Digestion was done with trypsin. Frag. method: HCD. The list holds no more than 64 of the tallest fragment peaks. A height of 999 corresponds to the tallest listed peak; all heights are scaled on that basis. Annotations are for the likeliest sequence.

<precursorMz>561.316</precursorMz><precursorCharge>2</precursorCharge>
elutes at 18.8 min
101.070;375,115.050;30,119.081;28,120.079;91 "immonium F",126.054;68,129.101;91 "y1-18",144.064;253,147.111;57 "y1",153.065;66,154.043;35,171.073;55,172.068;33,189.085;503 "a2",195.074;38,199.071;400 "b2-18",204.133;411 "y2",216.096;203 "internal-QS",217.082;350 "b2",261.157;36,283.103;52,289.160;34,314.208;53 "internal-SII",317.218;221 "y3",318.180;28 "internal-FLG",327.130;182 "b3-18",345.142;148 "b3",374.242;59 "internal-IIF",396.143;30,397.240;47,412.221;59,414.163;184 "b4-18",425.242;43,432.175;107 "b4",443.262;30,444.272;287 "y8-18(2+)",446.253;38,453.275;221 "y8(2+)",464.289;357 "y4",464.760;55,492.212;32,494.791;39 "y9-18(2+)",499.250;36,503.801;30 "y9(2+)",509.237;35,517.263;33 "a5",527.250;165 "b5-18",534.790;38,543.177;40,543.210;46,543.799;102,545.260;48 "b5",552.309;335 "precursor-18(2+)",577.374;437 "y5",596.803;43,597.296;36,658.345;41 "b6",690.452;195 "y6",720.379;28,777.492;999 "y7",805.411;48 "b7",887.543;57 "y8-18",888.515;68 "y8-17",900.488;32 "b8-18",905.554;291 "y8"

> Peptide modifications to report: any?
No modification to report.

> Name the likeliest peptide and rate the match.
{"DTQSIIFLGK": "99%"}

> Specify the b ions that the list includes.
b2, b3, b4, b5, b6 and b7.

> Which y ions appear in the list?
y1, y2, y3, y4, y5, y6, y7, y8 and y9.

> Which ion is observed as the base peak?
m/z 777.492, ion y7, the last 7 residues (SIIFLGK), charge 1+.

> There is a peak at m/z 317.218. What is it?
The peak at m/z 317.218 comes from y3, that is, the last 3 residues (LGK), charge 1+.